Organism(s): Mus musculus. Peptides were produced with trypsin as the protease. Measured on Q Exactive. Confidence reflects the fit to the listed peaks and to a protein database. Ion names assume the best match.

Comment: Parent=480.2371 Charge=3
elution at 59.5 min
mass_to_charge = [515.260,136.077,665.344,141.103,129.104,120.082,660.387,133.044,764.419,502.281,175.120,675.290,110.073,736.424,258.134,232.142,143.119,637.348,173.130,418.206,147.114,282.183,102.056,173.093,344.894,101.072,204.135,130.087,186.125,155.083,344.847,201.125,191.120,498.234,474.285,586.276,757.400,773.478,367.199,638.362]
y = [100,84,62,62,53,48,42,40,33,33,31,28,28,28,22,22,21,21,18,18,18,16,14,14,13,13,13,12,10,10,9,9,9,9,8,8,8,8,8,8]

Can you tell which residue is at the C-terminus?
R, that is, arginine.

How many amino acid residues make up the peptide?
12 residues long.

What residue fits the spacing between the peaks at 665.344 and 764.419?
That is a gap of 99.075, so it matches valine (V) (residue mass 99.068).

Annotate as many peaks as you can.
175.120 is y1, 232.142 is y2, 418.206 is y4, 515.260 is y5, 258.134 is y5 2+, 675.290 is y6, 502.281 is b4, 665.344 is b5, 764.419 is b6, 498.234 is y5-NH3, 474.285 is a4, 637.348 is a5, 736.424 is a6, 155.083 is internal-PG, 102.056 is E immonium, 120.082 is F immonium, 133.044 is C(cam) immonium, 136.077 is Y immonium

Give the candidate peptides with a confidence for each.
RTPFYVC(cam)PGEGR
Conf.: 99%

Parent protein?
DNA segment, Chr 17, human D6S56E 5 (D17H6S56E-5, A0ABJ3HKP8), residues 146 to 157.